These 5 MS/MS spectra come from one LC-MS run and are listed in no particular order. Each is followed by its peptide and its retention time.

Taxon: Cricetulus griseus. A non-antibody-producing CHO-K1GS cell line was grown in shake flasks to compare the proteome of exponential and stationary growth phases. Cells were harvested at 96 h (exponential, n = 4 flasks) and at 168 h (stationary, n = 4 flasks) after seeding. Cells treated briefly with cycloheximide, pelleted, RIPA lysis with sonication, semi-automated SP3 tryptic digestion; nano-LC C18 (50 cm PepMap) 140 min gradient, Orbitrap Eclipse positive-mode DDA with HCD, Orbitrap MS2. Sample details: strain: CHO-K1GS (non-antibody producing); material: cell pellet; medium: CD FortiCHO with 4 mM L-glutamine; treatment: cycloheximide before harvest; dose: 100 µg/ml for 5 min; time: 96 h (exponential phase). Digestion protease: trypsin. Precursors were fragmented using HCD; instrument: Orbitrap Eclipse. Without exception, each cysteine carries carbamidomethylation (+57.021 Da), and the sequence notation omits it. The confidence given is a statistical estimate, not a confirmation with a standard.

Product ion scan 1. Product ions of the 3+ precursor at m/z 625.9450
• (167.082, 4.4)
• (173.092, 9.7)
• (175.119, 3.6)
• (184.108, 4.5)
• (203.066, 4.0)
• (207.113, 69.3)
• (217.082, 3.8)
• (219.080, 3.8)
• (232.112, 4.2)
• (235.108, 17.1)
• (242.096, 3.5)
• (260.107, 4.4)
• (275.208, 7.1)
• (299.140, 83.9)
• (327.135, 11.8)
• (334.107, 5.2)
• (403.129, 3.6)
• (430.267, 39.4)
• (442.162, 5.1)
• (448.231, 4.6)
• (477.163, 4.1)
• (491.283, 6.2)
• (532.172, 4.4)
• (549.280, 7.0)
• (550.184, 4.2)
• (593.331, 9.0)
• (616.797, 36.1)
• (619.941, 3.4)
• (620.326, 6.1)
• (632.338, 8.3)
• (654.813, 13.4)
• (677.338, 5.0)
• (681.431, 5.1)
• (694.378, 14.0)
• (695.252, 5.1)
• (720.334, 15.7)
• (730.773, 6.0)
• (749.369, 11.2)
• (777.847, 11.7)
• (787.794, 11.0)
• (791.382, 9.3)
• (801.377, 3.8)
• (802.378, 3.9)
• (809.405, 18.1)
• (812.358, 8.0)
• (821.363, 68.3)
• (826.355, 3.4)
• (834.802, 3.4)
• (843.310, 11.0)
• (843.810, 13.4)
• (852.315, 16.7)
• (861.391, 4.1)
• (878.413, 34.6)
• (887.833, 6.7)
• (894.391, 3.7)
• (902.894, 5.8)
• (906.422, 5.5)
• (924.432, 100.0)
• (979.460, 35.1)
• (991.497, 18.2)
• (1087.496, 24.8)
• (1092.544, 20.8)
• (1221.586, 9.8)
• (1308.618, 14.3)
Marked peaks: 275.208 (y2), 491.283 (y4), 620.326 (y5), 749.369 (y6), 878.413 (y7), 979.460 (y8), 1092.544 (y9), 1221.586 (y10), 1308.618 (y11), 654.813 (y11²⁺), 720.334 (y12²⁺), 777.847 (y13²⁺), 821.363 (y14²⁺), 902.894 (y15²⁺), 235.108 (b2), 861.391 (y7-NH3), 812.358 (y14-H2O²⁺), 207.113 (a2), 619.941 (precursor-H2O³⁺), 334.107 (internal SDM)
Candidate: AYSDMSELTEEESEKK (prob. 99%)
Probable second peptide in the scan: YYDDTYPSVK [z=2] - 327.135 (b2), 430.267 (y4), 442.162 (b3), 593.331 (y5), 694.378 (y6), 809.405 (y7), 924.432 (y8), 1087.496 (y9)
RT (min): 41.5

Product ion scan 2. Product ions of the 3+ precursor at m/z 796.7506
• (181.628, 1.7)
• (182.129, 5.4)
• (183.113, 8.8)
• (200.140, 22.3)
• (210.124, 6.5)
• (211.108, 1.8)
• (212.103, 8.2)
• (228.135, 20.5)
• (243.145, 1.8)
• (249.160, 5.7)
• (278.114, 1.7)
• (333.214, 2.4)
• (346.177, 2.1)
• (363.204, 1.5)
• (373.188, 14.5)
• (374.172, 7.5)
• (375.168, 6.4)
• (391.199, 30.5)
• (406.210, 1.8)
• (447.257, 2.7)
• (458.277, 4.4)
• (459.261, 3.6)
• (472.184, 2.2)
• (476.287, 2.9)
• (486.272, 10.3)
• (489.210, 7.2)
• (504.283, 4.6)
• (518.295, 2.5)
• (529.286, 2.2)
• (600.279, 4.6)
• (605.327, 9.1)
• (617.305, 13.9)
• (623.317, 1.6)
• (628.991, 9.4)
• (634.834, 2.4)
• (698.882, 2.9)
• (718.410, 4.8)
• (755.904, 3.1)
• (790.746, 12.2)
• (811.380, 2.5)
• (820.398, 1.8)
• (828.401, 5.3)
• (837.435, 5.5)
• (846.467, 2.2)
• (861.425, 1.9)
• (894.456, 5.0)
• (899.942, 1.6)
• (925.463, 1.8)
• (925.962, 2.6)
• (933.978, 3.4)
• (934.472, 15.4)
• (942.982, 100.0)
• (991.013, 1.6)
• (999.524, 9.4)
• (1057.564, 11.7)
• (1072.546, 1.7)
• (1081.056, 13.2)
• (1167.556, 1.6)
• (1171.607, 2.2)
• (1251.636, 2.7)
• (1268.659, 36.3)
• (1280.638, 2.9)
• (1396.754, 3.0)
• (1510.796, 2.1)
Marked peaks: 333.214 (y3), 447.257 (y4), 518.295 (y5), 605.327 (y6), 718.410 (y7), 846.467 (y8), 1057.564 (y10), 529.286 (y10²⁺), 1171.607 (y11), 1268.659 (y12), 634.834 (y12²⁺), 1396.754 (y13), 698.882 (y13²⁺), 1510.796 (y14), 755.904 (y14²⁺), 837.435 (y15²⁺), 894.456 (y16²⁺), 942.982 (y17²⁺), 999.524 (y18²⁺), 1081.056 (y19²⁺), 228.135 (b2), 391.199 (b3), 504.283 (b4), 1251.636 (y12-NH3), 933.978 (y17-H2O²⁺), 934.472 (y17-NH3²⁺), 991.013 (y18-NH3²⁺), 1072.546 (y19-NH3²⁺), 210.124 (b2-H2O), 211.108 (b2-NH3), 373.188 (b3-H2O), 374.172 (b3-NH3), 486.272 (b4-H2O), 200.140 (a2), 363.204 (a3), 476.287 (a4), 790.746 (precursor-H2O³⁺), 212.103 (internal PN), 243.145 (internal NK), 278.114 (internal NY), 375.168 (internal PNY), 406.210 (internal YNK), 489.210 (internal PNYN), 617.305 (internal PNYNK)
Candidate: QVYIPNYNKPNPNQISANSVK (prob. 99%)
RT (min): 51.6

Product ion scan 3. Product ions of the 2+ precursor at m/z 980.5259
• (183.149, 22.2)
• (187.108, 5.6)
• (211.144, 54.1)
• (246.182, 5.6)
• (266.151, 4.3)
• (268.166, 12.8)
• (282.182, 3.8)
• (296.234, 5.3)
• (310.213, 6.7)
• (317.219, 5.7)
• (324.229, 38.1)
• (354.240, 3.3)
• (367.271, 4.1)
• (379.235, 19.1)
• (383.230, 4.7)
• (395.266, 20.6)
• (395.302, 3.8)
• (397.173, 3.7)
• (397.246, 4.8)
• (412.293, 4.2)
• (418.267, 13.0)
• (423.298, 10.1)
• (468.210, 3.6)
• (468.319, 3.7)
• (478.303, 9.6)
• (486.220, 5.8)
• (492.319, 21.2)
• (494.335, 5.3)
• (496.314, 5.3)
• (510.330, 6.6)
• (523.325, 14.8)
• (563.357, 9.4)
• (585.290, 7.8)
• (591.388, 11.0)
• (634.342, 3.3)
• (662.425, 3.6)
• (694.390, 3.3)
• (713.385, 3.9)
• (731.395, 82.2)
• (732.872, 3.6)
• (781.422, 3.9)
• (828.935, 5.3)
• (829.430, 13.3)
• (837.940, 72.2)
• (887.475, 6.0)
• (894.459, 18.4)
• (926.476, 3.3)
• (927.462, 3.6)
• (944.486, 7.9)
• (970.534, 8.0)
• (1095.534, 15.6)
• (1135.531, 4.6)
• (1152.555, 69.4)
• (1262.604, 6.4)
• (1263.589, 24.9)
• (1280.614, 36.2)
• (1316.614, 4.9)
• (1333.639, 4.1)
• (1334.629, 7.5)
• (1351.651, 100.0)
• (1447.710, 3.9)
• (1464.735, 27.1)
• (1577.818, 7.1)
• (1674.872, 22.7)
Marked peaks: 246.182 (y2), 317.219 (y3), 418.267 (y4), 634.342 (y6), 731.395 (y7), 894.459 (y8), 1095.534 (y10), 1152.555 (y11), 1280.614 (y12), 1351.651 (y13), 1464.735 (y14), 732.872 (y14²⁺), 1577.818 (y15), 1674.872 (y16), 837.940 (y16²⁺), 887.475 (y17²⁺), 187.108 (b2), 383.230 (b4), 496.314 (b5), 713.385 (y7-H2O), 1135.531 (y11-NH3), 1262.604 (y12-H2O), 1263.589 (y12-NH3), 1333.639 (y13-H2O), 1334.629 (y13-NH3), 1447.710 (y14-NH3), 828.935 (y16-H2O²⁺), 829.430 (y16-NH3²⁺), 268.166 (b3-H2O), 478.303 (b5-H2O), 591.388 (b6-H2O), 662.425 (b7-H2O), 468.319 (a5), 183.149 (internal PL-CO), 211.144 (internal PL), 310.213 (internal VPL), 324.229 (internal PLI), 395.266 (internal PLIA), 397.246 (internal SVPL), 423.298 (internal VPLI), 486.220 (internal PSETA), 523.325 (internal PLIAQ), 585.290 (internal PSETAV)
Candidate: VSVPLIAQGNSYPSETAVK (prob. 99%)
RT (min): 68.8

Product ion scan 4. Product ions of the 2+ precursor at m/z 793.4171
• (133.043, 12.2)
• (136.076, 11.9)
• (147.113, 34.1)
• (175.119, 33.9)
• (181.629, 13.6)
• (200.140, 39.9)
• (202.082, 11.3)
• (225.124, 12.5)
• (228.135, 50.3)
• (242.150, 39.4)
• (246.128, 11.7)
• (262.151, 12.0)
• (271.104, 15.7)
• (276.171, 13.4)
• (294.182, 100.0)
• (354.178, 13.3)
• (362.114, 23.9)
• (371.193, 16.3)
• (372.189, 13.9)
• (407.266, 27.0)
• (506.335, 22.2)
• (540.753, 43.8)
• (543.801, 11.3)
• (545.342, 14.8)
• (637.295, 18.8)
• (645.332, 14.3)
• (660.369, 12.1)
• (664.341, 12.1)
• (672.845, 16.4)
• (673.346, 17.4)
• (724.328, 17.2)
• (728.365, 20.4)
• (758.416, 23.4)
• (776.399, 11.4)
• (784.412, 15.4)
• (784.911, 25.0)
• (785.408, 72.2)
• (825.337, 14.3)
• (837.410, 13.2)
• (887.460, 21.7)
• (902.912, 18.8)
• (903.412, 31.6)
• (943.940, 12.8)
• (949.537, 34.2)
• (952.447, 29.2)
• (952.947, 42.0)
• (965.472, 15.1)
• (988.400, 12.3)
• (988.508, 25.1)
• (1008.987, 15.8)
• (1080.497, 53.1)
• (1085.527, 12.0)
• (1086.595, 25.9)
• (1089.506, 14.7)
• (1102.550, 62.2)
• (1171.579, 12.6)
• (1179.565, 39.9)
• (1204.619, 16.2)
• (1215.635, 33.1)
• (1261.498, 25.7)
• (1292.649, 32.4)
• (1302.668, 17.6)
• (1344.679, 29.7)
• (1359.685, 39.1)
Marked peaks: 147.113 (y1), 294.182 (y2), 407.266 (y3), 506.335 (y4), 949.537 (y8), 1086.595 (y9), 543.801 (y9²⁺), 1215.635 (y10), 1344.679 (y11), 672.845 (y11²⁺), 242.150 (b2), 371.193 (b3), 637.295 (b5), 724.328 (b6), 837.410 (b7), 965.472 (b8), 1080.497 (b9), 540.753 (b9²⁺), 1179.565 (b10), 1292.649 (b11), 276.171 (y2-H2O), 728.365 (y12-NH3²⁺), 225.124 (b2-NH3), 784.412 (precursor-H2O²⁺), 673.346 (y11²⁺ isotope), 784.911 (precursor-H2O²⁺ isotope)
Candidate: LQEEHSLQDVIFK (prob. 99%)
Probable second peptide in the scan: GGLVSDAYGEDDFSR [z=2] - 175.119 (y1), 228.135 (b3), 262.151 (y2), 825.337 (y7), 988.400 (y8), 1261.498 (y11)
RT (min): 60.2

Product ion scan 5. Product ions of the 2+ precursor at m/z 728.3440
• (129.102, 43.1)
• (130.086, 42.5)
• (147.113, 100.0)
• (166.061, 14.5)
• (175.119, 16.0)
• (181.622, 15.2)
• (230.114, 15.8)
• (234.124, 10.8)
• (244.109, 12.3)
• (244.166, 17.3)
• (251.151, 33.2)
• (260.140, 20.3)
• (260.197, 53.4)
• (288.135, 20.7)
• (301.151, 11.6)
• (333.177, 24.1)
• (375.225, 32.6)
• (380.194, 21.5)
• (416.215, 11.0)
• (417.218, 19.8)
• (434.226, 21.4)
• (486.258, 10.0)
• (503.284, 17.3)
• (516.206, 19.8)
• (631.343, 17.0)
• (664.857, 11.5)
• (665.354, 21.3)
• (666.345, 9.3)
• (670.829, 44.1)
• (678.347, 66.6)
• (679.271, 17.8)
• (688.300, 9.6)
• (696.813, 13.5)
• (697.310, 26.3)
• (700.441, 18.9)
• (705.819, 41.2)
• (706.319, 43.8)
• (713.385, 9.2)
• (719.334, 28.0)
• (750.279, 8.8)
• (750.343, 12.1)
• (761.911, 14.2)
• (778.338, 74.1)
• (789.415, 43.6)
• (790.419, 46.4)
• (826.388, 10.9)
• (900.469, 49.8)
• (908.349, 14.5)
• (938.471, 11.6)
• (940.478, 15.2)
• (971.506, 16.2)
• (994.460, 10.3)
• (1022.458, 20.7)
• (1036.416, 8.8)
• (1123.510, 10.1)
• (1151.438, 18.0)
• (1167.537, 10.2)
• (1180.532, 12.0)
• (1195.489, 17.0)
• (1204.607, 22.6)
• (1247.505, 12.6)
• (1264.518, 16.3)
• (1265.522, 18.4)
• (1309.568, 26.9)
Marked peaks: 147.113 (y1), 333.177 (y3), 434.226 (y4), 678.347 (y6), 940.478 (y8), 670.829 (y11²⁺), 516.206 (b4), 679.271 (b5), 778.338 (b6), 1022.458 (b8), 1123.510 (b9), 1180.532 (b10), 1309.568 (b11), 129.102 (y1-H2O), 130.086 (y1-NH3), 416.215 (y4-H2O), 750.343 (a6), 994.460 (a8), 719.334 (precursor-H2O²⁺)
Candidate: DREDYVPFTGEK (prob. 99%)
RT (min): 47.0